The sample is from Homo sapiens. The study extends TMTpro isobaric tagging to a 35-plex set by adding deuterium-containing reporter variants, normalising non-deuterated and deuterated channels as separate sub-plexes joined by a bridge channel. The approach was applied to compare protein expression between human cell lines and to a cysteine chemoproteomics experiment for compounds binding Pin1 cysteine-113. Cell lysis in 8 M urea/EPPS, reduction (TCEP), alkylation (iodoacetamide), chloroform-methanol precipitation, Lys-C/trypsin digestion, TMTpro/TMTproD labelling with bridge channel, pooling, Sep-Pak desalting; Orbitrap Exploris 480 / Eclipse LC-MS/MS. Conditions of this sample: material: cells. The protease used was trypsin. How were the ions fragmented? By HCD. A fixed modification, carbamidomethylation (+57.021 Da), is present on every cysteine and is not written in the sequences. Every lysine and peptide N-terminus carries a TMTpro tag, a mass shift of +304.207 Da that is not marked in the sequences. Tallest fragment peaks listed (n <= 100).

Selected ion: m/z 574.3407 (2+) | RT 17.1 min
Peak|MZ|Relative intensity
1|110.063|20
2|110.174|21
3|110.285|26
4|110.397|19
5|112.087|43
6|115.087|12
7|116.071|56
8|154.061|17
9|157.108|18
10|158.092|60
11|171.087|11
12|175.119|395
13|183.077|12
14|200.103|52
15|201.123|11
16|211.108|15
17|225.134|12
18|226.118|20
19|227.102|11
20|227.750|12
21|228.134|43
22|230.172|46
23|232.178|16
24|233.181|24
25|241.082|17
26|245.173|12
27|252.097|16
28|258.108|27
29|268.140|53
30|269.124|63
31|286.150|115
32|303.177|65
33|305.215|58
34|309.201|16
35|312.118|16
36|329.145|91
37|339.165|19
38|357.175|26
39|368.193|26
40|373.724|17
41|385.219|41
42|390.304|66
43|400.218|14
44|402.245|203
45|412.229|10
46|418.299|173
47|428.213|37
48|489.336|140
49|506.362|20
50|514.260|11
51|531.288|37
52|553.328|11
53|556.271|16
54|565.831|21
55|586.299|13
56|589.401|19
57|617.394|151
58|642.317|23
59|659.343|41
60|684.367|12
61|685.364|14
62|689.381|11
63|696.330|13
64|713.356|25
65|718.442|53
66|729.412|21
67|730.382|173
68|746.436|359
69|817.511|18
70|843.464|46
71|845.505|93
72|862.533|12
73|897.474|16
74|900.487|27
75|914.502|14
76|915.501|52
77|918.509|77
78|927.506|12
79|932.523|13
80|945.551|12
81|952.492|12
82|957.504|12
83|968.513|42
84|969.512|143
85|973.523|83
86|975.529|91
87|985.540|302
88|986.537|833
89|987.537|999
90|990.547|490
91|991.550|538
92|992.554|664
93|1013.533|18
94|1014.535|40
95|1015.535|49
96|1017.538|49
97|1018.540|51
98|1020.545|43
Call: IAQEVQR [almost certain]
Modified residues: only the fixed ones | Precursor mass error: -1.1 ppm | Matched intensity: 32% | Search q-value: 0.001 | Source protein: Negative elongation factor C/D (NELFCD, Q8IXH7) | Organism: Homo sapiens | Observed mass: 1146.667 Da | Stretches of unproven order: none
What each peak is: 175.119 (y1) | 303.177 (y2) | 402.245 (y3) | 531.288 (y4) | 659.343 (y5) | 730.382 (y6) | 418.299 (b1) | 489.336 (b2) | 617.394 (b3) | 746.436 (b4) | 845.505 (b5) | 157.108 (y1-H2O) | 158.092 (y1-NH3) | 286.150 (y2-NH3) | 385.219 (y3-NH3) | 514.260 (y4-NH3) | 642.317 (y5-NH3) | 713.356 (y6-NH3) | 729.412 (b4-NH3) | 390.304 (a1) | 589.401 (a3) | 718.442 (a4) | 817.511 (a5) | 565.831 (precursor-NH3++) | 329.145 (int AQE) | 339.165 (int QEV-H2O) | 357.175 (int QEV) | 428.213 (int AQEV) | 112.087 (imm R-NH3) | 305.215 (cleaved tag)